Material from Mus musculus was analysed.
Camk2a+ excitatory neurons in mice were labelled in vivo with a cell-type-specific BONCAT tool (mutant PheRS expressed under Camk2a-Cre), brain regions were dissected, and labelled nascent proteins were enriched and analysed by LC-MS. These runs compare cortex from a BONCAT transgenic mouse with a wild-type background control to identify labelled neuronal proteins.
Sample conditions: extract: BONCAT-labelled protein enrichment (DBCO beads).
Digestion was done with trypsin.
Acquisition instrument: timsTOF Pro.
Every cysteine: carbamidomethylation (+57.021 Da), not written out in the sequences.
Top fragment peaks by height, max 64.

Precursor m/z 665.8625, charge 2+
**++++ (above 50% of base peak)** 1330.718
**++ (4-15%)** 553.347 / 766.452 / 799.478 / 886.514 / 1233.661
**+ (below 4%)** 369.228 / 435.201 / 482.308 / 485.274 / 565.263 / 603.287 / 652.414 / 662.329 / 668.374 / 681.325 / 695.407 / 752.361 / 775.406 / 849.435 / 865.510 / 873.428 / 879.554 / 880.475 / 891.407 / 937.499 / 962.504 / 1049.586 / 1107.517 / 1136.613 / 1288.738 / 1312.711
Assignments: y3 = 369.23, y4 = 482.31, y5 = 553.35, y6 = 652.41, y7 = 799.48, y8 = 886.51, y9 = 1049.59, y10 = 1136.61, y11 = 1233.66, b9 = 962.50, precursor = 1330.72, int(PSYSFV) = 681.33
Rank 1: PPSYSFVALPPR, 0.99
Mods: none; Formula: C64H95N15O16; Mass error: +1.7 ppm; Intensity explained: 77%; Bonds covered: 9 of 11; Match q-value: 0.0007; Taxon: Mus musculus